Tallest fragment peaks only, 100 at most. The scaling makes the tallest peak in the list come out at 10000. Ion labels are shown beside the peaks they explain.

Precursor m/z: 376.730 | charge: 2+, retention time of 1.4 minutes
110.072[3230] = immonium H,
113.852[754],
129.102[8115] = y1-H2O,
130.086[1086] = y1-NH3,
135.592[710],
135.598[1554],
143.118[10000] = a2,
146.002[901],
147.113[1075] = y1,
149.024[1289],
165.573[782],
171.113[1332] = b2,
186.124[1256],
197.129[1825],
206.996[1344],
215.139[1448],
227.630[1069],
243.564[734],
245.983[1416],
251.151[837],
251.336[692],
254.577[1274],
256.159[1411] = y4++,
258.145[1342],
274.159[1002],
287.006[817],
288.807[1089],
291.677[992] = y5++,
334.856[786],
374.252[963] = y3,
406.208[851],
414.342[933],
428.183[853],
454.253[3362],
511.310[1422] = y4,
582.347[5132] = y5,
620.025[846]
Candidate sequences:
1. GLAHRAK (very likely)
Elemental formula: C32H57N13O8; Calculated mass: 751.4453 Da; Intensity explained: 54%; Bonds covered: 4 of 6; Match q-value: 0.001; Protein match: Isocitrate dehydrogenase [NADP] cytoplasmic (Idh1, O88844); Location: 339-345; Species: Mus musculus

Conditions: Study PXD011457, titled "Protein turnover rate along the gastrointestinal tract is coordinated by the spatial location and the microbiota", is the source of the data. Sample species: Mus musculus. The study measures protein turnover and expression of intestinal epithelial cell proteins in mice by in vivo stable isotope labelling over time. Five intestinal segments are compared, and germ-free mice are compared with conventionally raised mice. Recorded for this sample: treatment: germ-free. The peptides come from proteins digested with trypsin. Peptide fragmentation: HCD.